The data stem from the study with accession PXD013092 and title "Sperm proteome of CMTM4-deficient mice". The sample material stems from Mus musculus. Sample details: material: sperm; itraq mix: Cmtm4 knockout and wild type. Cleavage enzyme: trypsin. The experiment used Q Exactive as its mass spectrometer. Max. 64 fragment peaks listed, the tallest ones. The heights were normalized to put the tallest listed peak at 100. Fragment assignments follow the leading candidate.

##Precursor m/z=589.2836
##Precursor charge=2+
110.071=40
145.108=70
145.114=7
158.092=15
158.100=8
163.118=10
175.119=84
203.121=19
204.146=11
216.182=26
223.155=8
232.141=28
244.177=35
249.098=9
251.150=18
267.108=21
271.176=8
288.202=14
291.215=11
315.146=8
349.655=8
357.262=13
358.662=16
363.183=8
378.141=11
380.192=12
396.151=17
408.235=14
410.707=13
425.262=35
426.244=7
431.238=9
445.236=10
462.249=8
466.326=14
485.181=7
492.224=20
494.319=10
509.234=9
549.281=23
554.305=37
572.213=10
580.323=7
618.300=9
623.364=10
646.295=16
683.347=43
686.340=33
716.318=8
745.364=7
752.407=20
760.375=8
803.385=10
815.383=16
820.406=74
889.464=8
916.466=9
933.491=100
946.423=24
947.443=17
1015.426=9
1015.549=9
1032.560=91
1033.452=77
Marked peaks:
110.07 → H immonium
145.11 → cleaved tag
158.09 → y_1-17
175.12 → y_1
204.15 → a_1
232.14 → b_1
315.15 → b_4(2+)
349.66 → b_5-18(2+)
358.66 → b_5(2+)
363.18 → b_2
462.25 → y_4
485.18 → int. MEHS
492.22 → b_3
549.28 → y_5
686.34 → y_6
716.32 → b_5
815.38 → y_7
946.42 → b_7
Suggested sequence: (itraq4)-SMEHSMVGR [near certain]
Modifications: an iTRAQ 4-plex tag on the N-terminus; Calculated mass: 1176.5501 Da; Intensity explained: 31%; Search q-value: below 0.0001; Residues whose order the peaks leave open: M6-V7